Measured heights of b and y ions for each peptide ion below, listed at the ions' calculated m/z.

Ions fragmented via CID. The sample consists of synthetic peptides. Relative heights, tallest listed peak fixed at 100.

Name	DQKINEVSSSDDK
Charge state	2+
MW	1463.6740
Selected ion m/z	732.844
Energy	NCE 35
(244.093 : 6) = b2
(262.140 : 15) = y2
(369.169 : 1) = y7^2
(372.188 : 5) = b3
(377.167 : 2) = y3
(464.199 : 5) = y4
(485.272 : 26) = b4
(490.712 : 1) = y9^2
(501.249 : 1) = b9^2
(544.765 : 1) = b10^2
(551.231 : 12) = y5
(599.315 : 5) = b5
(611.302 : 57) = y11^2
(638.263 : 41) = y6
(675.331 : 100) = y12^2
(737.331 : 5) = y7
(827.426 : 10) = b7
(866.374 : 14) = y8
(914.458 : 4) = b8
(980.417 : 78) = y9
(1001.490 : 2) = b9
(1088.522 : 4) = b10
(1093.501 : 54) = y10
(1203.549 : 22) = b11
(1221.596 : 13) = y11
(1318.576 : 7) = b12

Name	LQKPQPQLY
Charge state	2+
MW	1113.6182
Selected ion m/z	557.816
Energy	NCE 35
(182.081 : 4) = y1
(234.152 : 1) = b4^2
(242.150 : 54) = b2
(295.165 : 14) = y2
(298.182 : 1) = b5^2
(346.708 : 1) = b6^2
(370.245 : 16) = b3
(410.737 : 9) = b7^2
(423.224 : 3) = y3
(437.245 : 1) = y7^2
(467.279 : 100) = b8^2
(467.298 : 100) = b4
(501.274 : 8) = y8^2
(520.277 : 56) = y4
(595.356 : 46) = b5
(648.335 : 1) = y5
(692.409 : 7) = b6
(745.388 : 81) = y6
(820.468 : 24) = b7
(873.483 : 71) = y7
(933.552 : 8) = b8
(1001.541 : 1) = y8

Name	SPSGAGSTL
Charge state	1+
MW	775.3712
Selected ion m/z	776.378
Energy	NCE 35
(272.124 : 7) = b3
(329.146 : 3) = b4
(377.203 : 4) = y4
(400.183 : 72) = b5
(448.240 : 25) = y5
(457.204 : 56) = b6
(505.262 : 65) = y6
(544.236 : 52) = b7
(592.294 : 100) = y7
(645.284 : 93) = b8
(689.346 : 25) = y8

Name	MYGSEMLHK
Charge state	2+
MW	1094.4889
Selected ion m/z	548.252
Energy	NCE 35
(284.172 : 4) = y2
(295.111 : 14) = b2
(329.173 : 1) = y5^2
(352.133 : 4) = b3
(372.689 : 1) = y6^2
(397.256 : 3) = y3
(401.200 : 13) = y7^2
(439.165 : 2) = b4
(475.199 : 2) = b8^2
(482.731 : 20) = y8^2
(528.296 : 7) = y4
(568.207 : 1) = b5
(657.339 : 6) = y5
(699.248 : 1) = b6
(744.371 : 6) = y6
(801.392 : 100) = y7
(812.332 : 2) = b7
(949.391 : 12) = b8
(964.456 : 19) = y8

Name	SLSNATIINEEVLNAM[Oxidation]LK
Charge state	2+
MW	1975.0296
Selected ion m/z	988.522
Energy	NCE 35
(288.155 : 1) = b3
(402.198 : 1) = b4
(407.232 : 9) = y3
(473.235 : 6) = b5
(478.269 : 12) = y4
(574.283 : 4) = b6
(592.312 : 35) = y5
(645.342 : 1) = y11^2
(687.367 : 11) = b7
(701.884 : 2) = y12^2
(705.396 : 37) = y6
(787.927 : 2) = y14^2
(800.451 : 10) = b8
(804.465 : 30) = y7
(844.948 : 3) = y15^2
(888.464 : 9) = y16^2
(914.494 : 5) = b9
(933.507 : 23) = y8
(1043.537 : 6) = b10
(1062.550 : 25) = y9
(1172.579 : 6) = b11
(1176.593 : 73) = y10
(1271.648 : 15) = b12
(1289.677 : 100) = y11
(1384.732 : 10) = b13
(1402.761 : 21) = y12
(1498.775 : 8) = b14
(1503.809 : 18) = y13
(1569.812 : 6) = b15
(1574.846 : 3) = y14
(1688.889 : 1) = y15
(1716.847 : 2) = b16
(1775.921 : 1) = y16
(1829.931 : 3) = b17

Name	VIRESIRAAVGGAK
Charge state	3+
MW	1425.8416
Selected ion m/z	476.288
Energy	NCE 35
(147.113 : 6) = y1
(185.134 : 3) = b3^2
(213.160 : 1) = b2
(216.134 : 1) = y5^2
(218.150 : 2) = y2
(275.171 : 2) = y3
(287.171 : 1) = y7^2
(293.171 : 1) = b5^2
(332.193 : 5) = y4
(365.222 : 1) = y8^2
(369.261 : 4) = b3
(421.764 : 2) = y9^2
(427.764 : 12) = b7^2
(431.261 : 5) = y5
(463.283 : 2) = b8^2
(465.280 : 19) = y10^2
(498.303 : 10) = b4
(502.298 : 4) = y6
(529.801 : 6) = y11^2
(548.335 : 7) = b10^2
(573.336 : 9) = y7
(576.846 : 10) = b11^2
(585.336 : 6) = b5
(605.357 : 85) = b12^2
(607.852 : 3) = y12^2
(640.875 : 100) = b13^2
(664.394 : 2) = y13^2
(698.420 : 2) = b6
(729.437 : 1) = y8
(842.521 : 1) = y9
(854.521 : 1) = b7
(925.558 : 1) = b8
(929.553 : 1) = y10
(996.595 : 1) = b9
(1209.706 : 1) = b12

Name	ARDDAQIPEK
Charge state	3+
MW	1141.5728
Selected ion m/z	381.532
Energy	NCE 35
(147.113 : 1) = y1
(187.108 : 5) = y3^2
(228.146 : 1) = b2
(229.603 : 1) = b4^2
(243.650 : 6) = y4^2
(265.122 : 12) = b5^2
(276.155 : 1) = y2
(307.679 : 11) = y5^2
(329.151 : 42) = b6^2
(343.172 : 3) = b3
(343.198 : 3) = y6^2
(373.208 : 100) = y3
(434.220 : 1) = b8^2
(458.199 : 6) = b4
(458.225 : 6) = y8^2
(486.292 : 37) = y4
(498.741 : 3) = b9^2
(529.237 : 13) = b5
(536.275 : 1) = y9^2
(614.351 : 8) = y5
(657.295 : 33) = b6
(685.388 : 1) = y6
(770.379 : 2) = b7
(800.415 : 1) = y7

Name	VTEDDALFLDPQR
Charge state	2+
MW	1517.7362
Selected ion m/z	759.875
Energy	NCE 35
(303.178 : 1) = y2
(330.166 : 1) = b3
(400.230 : 88) = y3
(445.193 : 3) = b4
(480.269 : 1) = y8^2
(515.257 : 95) = y4
(560.220 : 6) = b5
(595.296 : 2) = y10^2
(628.341 : 62) = y5
(631.257 : 9) = b6
(659.817 : 7) = y11^2
(710.341 : 4) = y12^2
(744.341 : 23) = b7
(775.410 : 100) = y6
(888.494 : 36) = y7
(891.409 : 29) = b8
(959.531 : 13) = y8
(1004.494 : 55) = b9
(1074.558 : 7) = y9
(1119.520 : 39) = b10
(1189.585 : 7) = y10
(1216.573 : 1) = b11
(1318.627 : 6) = y11
(1344.632 : 4) = b12
(1419.675 : 1) = y12